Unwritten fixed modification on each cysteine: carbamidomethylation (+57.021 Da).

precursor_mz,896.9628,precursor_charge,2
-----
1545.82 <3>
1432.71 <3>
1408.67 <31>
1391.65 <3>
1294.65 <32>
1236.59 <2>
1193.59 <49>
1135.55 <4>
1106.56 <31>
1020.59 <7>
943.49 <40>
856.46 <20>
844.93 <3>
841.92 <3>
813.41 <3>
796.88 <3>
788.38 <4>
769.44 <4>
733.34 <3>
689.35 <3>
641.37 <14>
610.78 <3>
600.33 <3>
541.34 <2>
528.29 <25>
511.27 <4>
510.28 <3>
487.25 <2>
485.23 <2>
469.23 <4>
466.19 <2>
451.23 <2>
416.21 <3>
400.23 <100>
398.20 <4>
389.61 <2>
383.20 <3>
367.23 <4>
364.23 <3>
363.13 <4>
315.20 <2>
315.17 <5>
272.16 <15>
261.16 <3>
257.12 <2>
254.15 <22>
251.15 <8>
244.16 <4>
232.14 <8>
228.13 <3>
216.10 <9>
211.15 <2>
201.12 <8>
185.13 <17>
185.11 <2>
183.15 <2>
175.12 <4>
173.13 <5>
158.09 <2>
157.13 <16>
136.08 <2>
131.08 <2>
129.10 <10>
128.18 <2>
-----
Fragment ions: 175.12 -> y1, 232.14 -> y2, 400.23 -> y4, 528.29 -> y5, 641.37 -> y6, 769.44 -> y7, 856.46 -> y8, 943.49 -> y9, 1106.56 -> y10, 1193.59 -> y11, 1294.65 -> y12, 1408.67 -> y13, 185.13 -> b2, 272.16 -> b3, 600.33 -> b6, 158.09 -> y1-NH3, 383.20 -> y4-NH3, 511.27 -> y5-NH3, 1391.65 -> y13-NH3, 254.15 -> b3-H2O, 367.23 -> b4-H2O, 157.13 -> a2, 244.16 -> a3, 173.13 -> internal-IS-CO, 201.12 -> internal-IS, 216.10 -> internal-NT, 228.13 -> internal-LN, 315.17 -> internal-SLN, 416.21 -> internal-SLNT, 466.19 -> internal-NTSY, 136.08 -> Y immonium
Peptide: AISLNTSYSSQIQPAGR [0.99]
Chemical formula: C76H125N23O27
Precursor mass error: -0.3 ppm
Cleavages seen: 14 of 16
Protein: Calcium-transporting ATPase (NEMVEDRAFT_v1g166010, A7S3H9)
Residues: 455-471
Precursor neutral mass: 1791.911 Da

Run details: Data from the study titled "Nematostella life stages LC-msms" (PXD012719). The sample was obtained from Nematostella vectensis. Cleavage enzyme: trypsin. Acquisition was done on Q Exactive. Charge deconvolution was applied to those fragments whose charge was readable.